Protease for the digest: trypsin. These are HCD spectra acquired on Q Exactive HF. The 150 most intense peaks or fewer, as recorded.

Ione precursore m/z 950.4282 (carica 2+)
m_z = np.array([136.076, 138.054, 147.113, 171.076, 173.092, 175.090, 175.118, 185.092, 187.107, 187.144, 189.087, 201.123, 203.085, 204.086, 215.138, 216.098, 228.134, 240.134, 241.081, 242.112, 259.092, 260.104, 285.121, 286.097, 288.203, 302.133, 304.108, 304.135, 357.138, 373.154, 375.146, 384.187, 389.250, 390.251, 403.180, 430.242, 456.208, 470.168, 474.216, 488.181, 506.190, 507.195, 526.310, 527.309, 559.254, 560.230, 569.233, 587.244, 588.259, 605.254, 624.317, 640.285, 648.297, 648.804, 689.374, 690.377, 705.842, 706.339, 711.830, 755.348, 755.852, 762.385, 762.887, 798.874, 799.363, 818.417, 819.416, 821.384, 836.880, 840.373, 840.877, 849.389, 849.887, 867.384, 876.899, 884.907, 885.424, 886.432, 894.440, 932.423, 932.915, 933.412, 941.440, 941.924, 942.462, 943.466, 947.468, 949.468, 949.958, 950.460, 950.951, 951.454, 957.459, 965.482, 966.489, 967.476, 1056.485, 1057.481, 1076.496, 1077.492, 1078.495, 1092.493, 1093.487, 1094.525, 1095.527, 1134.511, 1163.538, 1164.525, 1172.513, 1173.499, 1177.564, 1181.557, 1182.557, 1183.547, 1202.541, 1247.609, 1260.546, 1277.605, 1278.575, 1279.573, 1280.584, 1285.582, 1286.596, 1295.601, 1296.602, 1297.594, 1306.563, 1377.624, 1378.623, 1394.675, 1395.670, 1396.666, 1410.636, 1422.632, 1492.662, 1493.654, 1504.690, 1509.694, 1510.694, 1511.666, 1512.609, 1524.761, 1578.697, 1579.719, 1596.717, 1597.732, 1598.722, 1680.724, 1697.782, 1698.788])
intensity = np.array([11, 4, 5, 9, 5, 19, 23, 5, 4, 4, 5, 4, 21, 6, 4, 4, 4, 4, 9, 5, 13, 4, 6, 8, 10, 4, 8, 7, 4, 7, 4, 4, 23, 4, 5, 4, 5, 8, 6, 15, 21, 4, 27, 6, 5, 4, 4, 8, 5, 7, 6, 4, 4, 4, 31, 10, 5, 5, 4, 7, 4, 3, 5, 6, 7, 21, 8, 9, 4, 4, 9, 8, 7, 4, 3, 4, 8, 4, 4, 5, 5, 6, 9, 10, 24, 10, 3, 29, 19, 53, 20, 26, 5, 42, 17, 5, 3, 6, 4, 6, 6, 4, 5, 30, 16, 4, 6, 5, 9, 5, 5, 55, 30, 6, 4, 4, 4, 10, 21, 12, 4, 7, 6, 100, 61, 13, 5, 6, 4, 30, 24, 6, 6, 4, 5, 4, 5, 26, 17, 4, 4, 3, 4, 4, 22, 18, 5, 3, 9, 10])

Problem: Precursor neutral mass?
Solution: 1898.842 Da [(m/z − 1.00728) × 2].

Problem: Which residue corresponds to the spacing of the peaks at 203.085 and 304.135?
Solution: The step is 101.050; threonine (T) has residue mass 101.048 and matches it.

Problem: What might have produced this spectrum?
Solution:
- MATSDVNSEFEYHTIR - firm, 99%

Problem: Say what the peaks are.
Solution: 136.076 [imm Y] | 171.076 [TS-H2O internal] | 173.092 [AT internal] | 175.090 [a2] | 175.118 [y1] | 187.144 [TI-CO internal] | 189.087 [TS internal] | 203.085 [b2] | 204.086 [b2 isotope] | 215.138 [TI internal] | 288.203 [y2] | 302.133 [SDV internal] | 304.135 [b3] | 373.154 [b4-H2O] | 389.250 [y3] | 390.251 [y3 isotope] | 403.180 [TSDV internal] | 488.181 [b5-H2O] | 506.190 [b5] | 507.195 [b5 isotope] | 526.310 [y4] | 527.309 [y4 isotope] | 587.244 [b6-H2O] | 605.254 [b6] | 648.297 [y10 2+] | 648.804 [y10 2+ isotope] | 689.374 [y5] | 690.377 [y5 isotope] | 755.348 [y12 2+] | 755.852 [y12 2+ isotope] | 798.874 [y13 2+] | 818.417 [y6] | 819.416 [y6 isotope] | 840.877 [y14-NH3 2+] | 849.389 [y14 2+] | 849.887 [y14 2+ isotope] | 884.907 [y15 2+] | 941.924 [prec-NH3 2+] | 947.468 [y7-H2O] | 965.482 [y7] | 966.489 [y7 isotope] | 1077.492 [y8-NH3] | 1078.495 [y8-NH3 isotope] | 1094.525 [y8] | 1095.527 [y8 isotope] | 1163.538 [y9-H2O] | 1164.525 [y9-NH3] | 1181.557 [y9] | 1182.557 [y9 isotope] | 1277.605 [y10-H2O] | 1278.575 [y10-NH3] | 1279.573 [y10-NH3 isotope] | 1280.584 [y10-NH3 2nd isotope] | 1295.601 [y10] | 1296.602 [y10 isotope] | 1377.624 [y11-NH3] | 1378.623 [y11-NH3 isotope] | 1394.675 [y11] | 1395.670 [y11 isotope] | 1396.666 [y11 2nd isotope] | 1492.662 [y12-NH3] | 1493.654 [y12-NH3 isotope] | 1509.694 [y12] | 1510.694 [y12 isotope] | 1578.697 [y13-H2O] | 1596.717 [y13] | 1597.732 [y13 isotope] | 1598.722 [y13 2nd isotope] | 1680.724 [y14-NH3] | 1697.782 [y14] | 1698.788 [y14 isotope]

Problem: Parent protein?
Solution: Protein DD3-3 (pdam_00003549, A0A3M6V6G1, Pocillopora damicornis), residues 1588 to 1603.

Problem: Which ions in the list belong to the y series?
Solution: y1, y2, y3, y4, y5, y6, y7, y8, y9, y10, y11, y12, y13, y14 and y15.

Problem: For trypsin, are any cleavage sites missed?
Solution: Missed sites: 0.